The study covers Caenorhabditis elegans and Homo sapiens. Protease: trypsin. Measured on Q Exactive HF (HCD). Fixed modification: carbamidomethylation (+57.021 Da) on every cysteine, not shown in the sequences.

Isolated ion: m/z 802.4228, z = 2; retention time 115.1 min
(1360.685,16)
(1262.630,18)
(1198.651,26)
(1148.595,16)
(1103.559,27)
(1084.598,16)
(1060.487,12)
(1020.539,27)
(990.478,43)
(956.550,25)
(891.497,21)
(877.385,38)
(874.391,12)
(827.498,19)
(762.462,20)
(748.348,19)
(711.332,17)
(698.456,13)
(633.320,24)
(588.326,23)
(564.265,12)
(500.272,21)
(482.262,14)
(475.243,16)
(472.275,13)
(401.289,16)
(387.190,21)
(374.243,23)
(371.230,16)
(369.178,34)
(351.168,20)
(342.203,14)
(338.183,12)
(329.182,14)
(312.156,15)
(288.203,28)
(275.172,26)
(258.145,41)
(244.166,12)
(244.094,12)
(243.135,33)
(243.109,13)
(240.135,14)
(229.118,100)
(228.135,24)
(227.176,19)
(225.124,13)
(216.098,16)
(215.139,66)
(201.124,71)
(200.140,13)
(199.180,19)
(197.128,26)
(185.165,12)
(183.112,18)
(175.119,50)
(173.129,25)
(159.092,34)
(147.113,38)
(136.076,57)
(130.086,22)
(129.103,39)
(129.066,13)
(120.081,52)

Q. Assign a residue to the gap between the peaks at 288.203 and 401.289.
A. Spacing 113.086 -> leucine or isoleucine (L/I), residue mass 113.084.

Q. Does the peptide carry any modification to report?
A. Yes. Modification(s): oxidation on M9.

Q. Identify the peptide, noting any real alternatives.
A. VELNQEETM[+15.9949]LIIR
Assignment confidence: confident, 99%
Runners-up: none found

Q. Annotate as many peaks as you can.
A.
ion	m/z
y1	175.119
a2	201.124
b2	229.118
y2	288.203
b3	342.203
y3	401.289
y6-64	698.456
y6	762.462
y7-64	827.498
y7	891.497
y8	1020.539
y9-64	1084.598
y9	1148.595
y10-64	1198.651
y10	1262.630

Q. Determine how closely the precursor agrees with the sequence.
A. Error in ppm: +1.5 (calculated m/z 802.4216).

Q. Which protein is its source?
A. SWI/SNF chromatin remodeling complex core catalytic subunit swsn-4 (swsn-4, G5EF53, Caenorhabditis elegans), residues 733 to 745.

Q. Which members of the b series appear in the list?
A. b2 and b3.

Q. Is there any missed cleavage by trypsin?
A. Missed sites: 0.